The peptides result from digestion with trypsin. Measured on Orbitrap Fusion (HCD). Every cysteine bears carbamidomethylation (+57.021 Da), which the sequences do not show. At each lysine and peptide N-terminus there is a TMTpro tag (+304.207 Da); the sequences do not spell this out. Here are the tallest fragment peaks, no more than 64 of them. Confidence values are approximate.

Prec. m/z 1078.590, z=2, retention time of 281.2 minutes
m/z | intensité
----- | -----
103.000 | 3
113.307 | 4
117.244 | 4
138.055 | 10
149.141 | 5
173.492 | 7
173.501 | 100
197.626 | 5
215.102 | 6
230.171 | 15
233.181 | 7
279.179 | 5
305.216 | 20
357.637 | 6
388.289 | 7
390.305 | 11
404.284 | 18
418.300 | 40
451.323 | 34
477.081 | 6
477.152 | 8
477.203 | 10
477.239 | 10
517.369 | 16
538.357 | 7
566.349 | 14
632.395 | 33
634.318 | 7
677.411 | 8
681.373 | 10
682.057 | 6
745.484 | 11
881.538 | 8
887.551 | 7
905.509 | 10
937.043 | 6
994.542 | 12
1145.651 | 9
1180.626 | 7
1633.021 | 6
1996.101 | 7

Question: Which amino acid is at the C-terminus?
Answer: Lysine [K].

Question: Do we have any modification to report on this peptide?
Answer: None to report.

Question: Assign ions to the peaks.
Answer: 451.323 y1, 566.349 y2, 681.373 y3, 994.542 y6, 418.300 b1, 517.369 b2, 632.395 b3, 745.484 b4, 905.509 b5, 390.305 a1, 305.216 intact tag

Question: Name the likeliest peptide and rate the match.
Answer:
1. LVDLCASVAELDDK (99%)

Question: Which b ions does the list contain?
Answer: b1, b2, b3, b4 and b5.

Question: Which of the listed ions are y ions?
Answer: y1, y2, y3 and y6.

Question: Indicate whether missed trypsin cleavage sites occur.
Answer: No.